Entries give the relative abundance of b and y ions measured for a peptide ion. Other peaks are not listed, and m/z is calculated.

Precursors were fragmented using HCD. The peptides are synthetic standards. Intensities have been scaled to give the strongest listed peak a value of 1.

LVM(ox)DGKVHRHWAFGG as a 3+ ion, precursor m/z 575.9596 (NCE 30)
add_peak(133.061, 0.079) (y2)
add_peak(213.160, 0.232) (b2)
add_peak(280.129, 0.094) (y3)
add_peak(360.195, 0.039) (b3)
add_peak(484.236, 0.036) (y8++)
add_peak(595.317, 0.027) (b10++)
add_peak(626.328, 0.231) (y11++)
add_peak(683.842, 0.255) (y12++)
add_peak(688.356, 0.040) (b11++)
add_peak(723.875, 0.111) (b12++)
add_peak(757.359, 1.000) (y13++)
add_peak(806.894, 0.261) (y14++)
add_peak(830.406, 0.057) (y7)
add_peak(967.465, 0.082) (y8)
add_peak(1066.533, 0.045) (y9)

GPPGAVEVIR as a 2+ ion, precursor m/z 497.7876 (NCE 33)
add_peak(155.081, 0.290) (b2)
add_peak(175.119, 0.033) (y1)
add_peak(252.134, 0.018) (b3)
add_peak(288.203, 0.009) (y2)
add_peak(309.156, 0.012) (b4)
add_peak(380.193, 0.019) (b5)
add_peak(387.271, 0.030) (y3)
add_peak(420.751, 0.076) (y8++)
add_peak(469.277, 0.073) (y9++)
add_peak(479.261, 0.006) (b6)
add_peak(516.314, 0.035) (y4)
add_peak(608.304, 0.001) (b7)
add_peak(615.382, 0.057) (y5)
add_peak(686.420, 0.041) (y6)
add_peak(707.372, 0.001) (b8)
add_peak(743.441, 0.169) (y7)
add_peak(840.494, 1.000) (y8)

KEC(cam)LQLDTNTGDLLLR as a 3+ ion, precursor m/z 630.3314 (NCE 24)
add_peak(175.119, 0.294) (y1)
add_peak(394.237, 0.142) (y7++)
add_peak(401.287, 0.267) (y3)
add_peak(418.175, 0.144) (b3)
add_peak(444.218, 0.145) (b7++)
add_peak(494.742, 0.168) (b8++)
add_peak(501.783, 0.196) (y9++)
add_peak(514.371, 0.166) (y4)
add_peak(531.260, 0.214) (b4)
add_peak(602.287, 0.698) (b10++)
add_peak(629.398, 0.247) (y5)
add_peak(659.318, 0.570) (b5)
add_peak(686.420, 1.000) (y6)
add_peak(688.312, 0.159) (b12++)
add_peak(772.402, 0.378) (b6)
add_peak(787.467, 0.391) (y7)
add_peak(816.425, 0.243) (y14++)
add_peak(887.429, 0.549) (b7)
add_peak(901.510, 0.279) (y8)
add_peak(1002.558, 0.160) (y9)

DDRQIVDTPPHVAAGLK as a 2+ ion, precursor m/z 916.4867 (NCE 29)
add_peak(147.113, 0.091) (y1)
add_peak(260.197, 0.049) (y2)
add_peak(317.218, 0.114) (y3)
add_peak(387.162, 0.092) (b3)
add_peak(388.255, 0.231) (y4)
add_peak(459.293, 0.431) (y5)
add_peak(515.221, 0.028) (b4)
add_peak(558.361, 0.176) (y6)
add_peak(569.280, 0.025) (b10++)
add_peak(628.305, 0.049) (b5)
add_peak(637.810, 0.599) (b11++)
add_peak(687.344, 0.445) (b12++)
add_peak(695.420, 0.068) (y7)
add_peak(722.863, 0.485) (b13++)
add_peak(727.373, 0.182) (b6)
add_peak(758.381, 0.374) (b14++)
add_peak(786.892, 0.646) (b15++)
add_peak(792.473, 0.113) (y8)
add_peak(801.460, 0.339) (y15++)
add_peak(842.400, 1.000) (b7)
add_peak(843.434, 0.503) (b16++)
add_peak(858.973, 0.621) (y16++)
add_peak(889.525, 0.385) (y9)
add_peak(943.448, 0.388) (b8)
add_peak(990.573, 0.534) (y10)
add_peak(1040.501, 0.035) (b9)
add_peak(1105.600, 0.075) (y11)
add_peak(1204.668, 0.042) (y12)
add_peak(1274.612, 0.095) (b11)
add_peak(1373.681, 0.103) (b12)
add_peak(1444.718, 0.037) (b13)

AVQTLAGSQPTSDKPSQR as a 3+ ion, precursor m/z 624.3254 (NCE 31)
add_peak(171.113, 0.205) (b2)
add_peak(175.119, 0.067) (y1)
add_peak(299.171, 0.208) (b3)
add_peak(400.219, 0.147) (b4)
add_peak(487.262, 0.246) (y4)
add_peak(508.262, 0.446) (y9++)
add_peak(513.303, 0.048) (b5)
add_peak(572.291, 0.070) (y10++)
add_peak(615.357, 0.125) (y5)
add_peak(615.807, 0.356) (y11++)
add_peak(644.318, 0.752) (y12++)
add_peak(679.837, 1.000) (y13++)
add_peak(730.384, 0.070) (y6)
add_peak(736.379, 0.307) (y14++)
add_peak(786.902, 0.333) (y15++)
add_peak(817.416, 0.087) (y7)
add_peak(850.932, 0.084) (y16++)
add_peak(1015.517, 0.506) (y9)
add_peak(1287.629, 0.049) (y12)

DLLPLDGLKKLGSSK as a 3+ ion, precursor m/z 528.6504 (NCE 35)
add_peak(147.113, 0.013) (y1)
add_peak(229.118, 0.304) (b2)
add_peak(234.145, 0.016) (y2)
add_peak(310.192, 0.002) (y6++)
add_peak(321.177, 0.007) (y3)
add_peak(342.202, 0.027) (b3)
add_peak(374.240, 0.002) (y7++)
add_peak(378.198, 0.026) (y4)
add_peak(439.255, 0.015) (b4)
add_peak(459.293, 0.030) (y9++)
add_peak(491.282, 0.027) (y5)
add_peak(516.806, 0.061) (y10++)
add_peak(573.348, 0.080) (y11++)
add_peak(603.876, 0.008) (b11++)
add_peak(619.377, 0.033) (y6)
add_peak(621.874, 1.000) (y12++)
add_peak(678.417, 0.245) (y13++)
add_peak(747.472, 0.030) (y7)
add_peak(860.556, 0.006) (y8)
add_peak(917.578, 0.037) (y9)
add_peak(1032.605, 0.050) (y10)
add_peak(1145.689, 0.016) (y11)
add_peak(1242.742, 0.002) (y12)